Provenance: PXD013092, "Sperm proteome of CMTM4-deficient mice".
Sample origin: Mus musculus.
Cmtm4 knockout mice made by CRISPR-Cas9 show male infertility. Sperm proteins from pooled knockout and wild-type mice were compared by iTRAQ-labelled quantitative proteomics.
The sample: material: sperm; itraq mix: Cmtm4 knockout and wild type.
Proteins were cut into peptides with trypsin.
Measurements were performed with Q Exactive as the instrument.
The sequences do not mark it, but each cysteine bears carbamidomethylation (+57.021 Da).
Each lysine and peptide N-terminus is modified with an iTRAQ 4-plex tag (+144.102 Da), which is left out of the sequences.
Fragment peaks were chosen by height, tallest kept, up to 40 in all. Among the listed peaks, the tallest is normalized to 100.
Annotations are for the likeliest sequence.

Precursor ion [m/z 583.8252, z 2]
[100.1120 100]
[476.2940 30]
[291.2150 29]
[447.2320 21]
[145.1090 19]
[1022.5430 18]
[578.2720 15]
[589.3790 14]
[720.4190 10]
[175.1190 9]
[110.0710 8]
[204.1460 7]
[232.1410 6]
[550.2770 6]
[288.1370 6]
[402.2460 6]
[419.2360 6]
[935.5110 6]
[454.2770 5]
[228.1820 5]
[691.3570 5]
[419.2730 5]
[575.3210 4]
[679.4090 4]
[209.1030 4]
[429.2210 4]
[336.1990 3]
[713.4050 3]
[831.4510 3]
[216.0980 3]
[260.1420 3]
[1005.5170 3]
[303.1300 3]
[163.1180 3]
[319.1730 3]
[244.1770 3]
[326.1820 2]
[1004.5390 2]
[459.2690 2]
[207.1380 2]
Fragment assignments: y1 +K (291.22); y2 +Q (419.27); y3 +G (476.29); y4 +I (589.38); y5 +M (720.42); y7 +SQ (935.51); b1 +S (232.14); b2 +S (319.17); b3 +Q (447.23); b4 +M (578.27); b5 +I (691.36); y2-NH3 (402.25); y3-NH3 (459.27); y6-NH3 (831.45); b3-H2O (429.22); a1 (204.15); a3 (419.24); a4 (550.28); int. SQ (216.10); intact tag (145.11)
Assignment: SSQMIGQK
Confidence: very strong
Mods: only the fixed ones
Molecular formula: C43[13C]6H87N13[15N]2O15S
Precursor mass error: -0.9 ppm
Matched intensity: 51%
Bond coverage: 7 of 7
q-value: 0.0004
From protein: Succinate--CoA ligase [ADP-forming] subunit beta, mitochondrial (Sucla2, Q9Z2I9)
Taxon: Mus musculus
Order taken from the database: none